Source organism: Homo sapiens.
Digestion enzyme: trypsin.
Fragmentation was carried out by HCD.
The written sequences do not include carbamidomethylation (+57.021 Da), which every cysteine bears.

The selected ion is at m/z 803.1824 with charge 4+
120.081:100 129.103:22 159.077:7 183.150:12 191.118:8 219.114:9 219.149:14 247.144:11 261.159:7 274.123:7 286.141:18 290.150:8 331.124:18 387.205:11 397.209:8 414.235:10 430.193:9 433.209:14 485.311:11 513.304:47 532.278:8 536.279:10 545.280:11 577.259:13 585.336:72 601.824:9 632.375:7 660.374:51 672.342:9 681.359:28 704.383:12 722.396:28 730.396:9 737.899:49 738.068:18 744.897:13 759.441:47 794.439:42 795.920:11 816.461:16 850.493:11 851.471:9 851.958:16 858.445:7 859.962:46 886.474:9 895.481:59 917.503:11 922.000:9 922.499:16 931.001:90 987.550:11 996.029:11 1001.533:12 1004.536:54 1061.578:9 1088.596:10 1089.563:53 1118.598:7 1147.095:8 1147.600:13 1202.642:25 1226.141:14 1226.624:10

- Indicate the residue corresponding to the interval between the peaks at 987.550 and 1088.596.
  Difference 101.046, in line with threonine (T) (residue mass 101.048).

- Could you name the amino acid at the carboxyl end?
  Lysine (K)

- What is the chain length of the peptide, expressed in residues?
  29 residues.

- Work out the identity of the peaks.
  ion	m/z
F immonium	120.081
y16^2	931.001
y5	585.336
y15^2	895.481
y17^2	1004.536
b11	1089.563
b6	660.374
y12^2	737.899
b5	513.304
b7	759.441
y14^2	859.962
y13^2	794.439
y11^2	681.359
y6	722.396
b12	1202.642
y1-H2O	129.103
internal VDA	286.141
internal GTGD	331.124
b8	816.461
y16-H2O^2 iso1	922.499
internal DAVF	433.209
internal VF-CO	219.149
y22^2	1226.141
y20^2 iso1	1147.600
internal VF	247.144
y7	850.493
b11^2	545.280
y17-NH3^2	996.029
y8	987.550
a5	485.311
internal LAW(+15.99)	387.205
b9	917.503
y9	1088.596
b4	414.235
b11-H2O^2	536.279
internal FA	219.114
y16-H2O^2	922.000
b12^2	601.824
y15-H2O^2	886.474
internal FAA	290.150
y20^2	1147.095
b4-NH3	397.209
internal FA-CO	191.118
a6	632.375
internal AAM	274.123
internal LF	261.159
y19^2	1118.598
internal GT	159.077

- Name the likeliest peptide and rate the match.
  KVDAVFVGTGDLFAAMLLAW(+15.99)THKHPNNLK
How sure: high, 85%
Other contenders: KVDAVFVGTGDLFAAM(+15.99)LLAWTHKHPNNLK [very low, 15%]
Localization is not certain.

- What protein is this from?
  Pyridoxal kinase (PDXK, O00764), residues 225 to 253.

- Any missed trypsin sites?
  No cut occurred after K1 and K23, so the count is 2.

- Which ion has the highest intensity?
  For m/z 120.081, the assignment is F immonium: the immonium ion of phenylalanine.

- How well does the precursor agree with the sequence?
  We calculate m/z 803.1787, so the error is +4.6 ppm.